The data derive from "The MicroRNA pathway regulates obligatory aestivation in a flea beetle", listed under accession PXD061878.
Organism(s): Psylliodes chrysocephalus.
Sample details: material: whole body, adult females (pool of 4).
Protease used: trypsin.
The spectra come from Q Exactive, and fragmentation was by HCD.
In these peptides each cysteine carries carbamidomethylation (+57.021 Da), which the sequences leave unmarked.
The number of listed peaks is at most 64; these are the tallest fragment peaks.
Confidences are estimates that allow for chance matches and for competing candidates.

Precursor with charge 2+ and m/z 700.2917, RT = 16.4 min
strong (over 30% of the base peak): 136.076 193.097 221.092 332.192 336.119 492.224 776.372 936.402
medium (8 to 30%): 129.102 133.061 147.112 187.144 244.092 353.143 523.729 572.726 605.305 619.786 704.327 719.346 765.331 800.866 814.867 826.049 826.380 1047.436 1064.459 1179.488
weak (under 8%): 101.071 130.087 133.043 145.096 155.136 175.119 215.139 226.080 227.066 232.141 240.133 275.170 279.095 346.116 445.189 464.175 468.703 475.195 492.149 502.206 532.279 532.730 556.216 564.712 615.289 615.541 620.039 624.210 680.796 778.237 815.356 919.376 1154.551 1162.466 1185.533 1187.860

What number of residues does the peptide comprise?
Its length is 12 residues.

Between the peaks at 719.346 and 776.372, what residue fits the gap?
Peak-to-peak difference 57.026; matches glycine (G), residue mass 57.021.

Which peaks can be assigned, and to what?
{"y_1 +K": 147.112, "y_2 +Q": 275.170, "y_3 +G": 332.192, "y_4 +C": 492.224, "y_5 +I": 605.305, "y_6 +N": 719.346, "y_7 +G": 776.372, "y_8 +C": 936.402, "y_8(2+)": 468.703, "y_9 +Q": 1064.459, "y_9(2+)": 532.730, "y_10 +D": 1179.488, "b_2 +GY": 221.092, "b_3 +D": 336.119, "b_4 +Q": 464.175, "b_5 +C": 624.210, "y_1-H2O": 129.102, "y_1-NH3": 130.087, "y_4-NH3": 475.195, "y_8-NH3": 919.376, "y_9-NH3": 1047.436, "y_10-NH3": 1162.466, "b_7-NH3": 778.237, "a_2": 193.097, "internal DQ": 244.092, "internal YD": 279.095, "internal QCG": 346.116, "Q immonium": 101.071, "C(cam) immonium": 133.043, "Y immonium": 136.076}

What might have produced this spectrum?
GYDQCGNICGQK
Match confidence: 0.99

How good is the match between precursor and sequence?
+2.3 ppm, based on a calculated m/z of 700.2901.

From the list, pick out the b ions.
b2, b3, b4 and b5.